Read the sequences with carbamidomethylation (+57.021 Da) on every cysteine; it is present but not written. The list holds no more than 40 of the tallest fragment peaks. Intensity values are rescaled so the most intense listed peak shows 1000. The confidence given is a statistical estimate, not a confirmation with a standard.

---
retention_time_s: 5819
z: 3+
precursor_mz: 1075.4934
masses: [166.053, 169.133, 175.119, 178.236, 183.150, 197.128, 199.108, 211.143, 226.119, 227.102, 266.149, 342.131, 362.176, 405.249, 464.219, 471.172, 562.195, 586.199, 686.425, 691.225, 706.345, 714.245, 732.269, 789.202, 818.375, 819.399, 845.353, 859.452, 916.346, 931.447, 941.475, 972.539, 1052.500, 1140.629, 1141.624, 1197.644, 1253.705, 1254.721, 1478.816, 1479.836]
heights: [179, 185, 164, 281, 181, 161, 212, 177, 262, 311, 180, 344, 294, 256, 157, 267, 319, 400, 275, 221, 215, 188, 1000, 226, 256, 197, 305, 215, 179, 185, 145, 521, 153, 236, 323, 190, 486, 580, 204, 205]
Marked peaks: {"732.27": "y7", "845.35": "y8", "686.43": "b7", "1140.63": "b11", "1253.71": "b12", "1478.82": "b14", "342.13": "internal PED", "405.25": "internal PLPP", "471.17": "internal PEDE", "586.20": "internal PEDED", "1141.62": "b11 iso1"}
Match: APLPPPLPEEVIPQPDS[Phospho]S[Phospho]LEILPEDEDGA
ID confidence: 60%
Close rivals: none
Observed mass: 3223.458 Da

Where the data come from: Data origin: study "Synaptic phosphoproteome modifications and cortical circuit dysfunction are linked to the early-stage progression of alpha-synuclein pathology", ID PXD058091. Taxonomy: Mus musculus. Experimental condition: strain: C57; material: sensorimotor cortex homogenate; treatment: monomeric alpha-synuclein (control); time: 3 months post-injection; extract: phosphopeptide enrichment (PolyMAC). The proteins were cleaved with trypsin. Data were collected with HCD fragmentation on Orbitrap Fusion Lumos.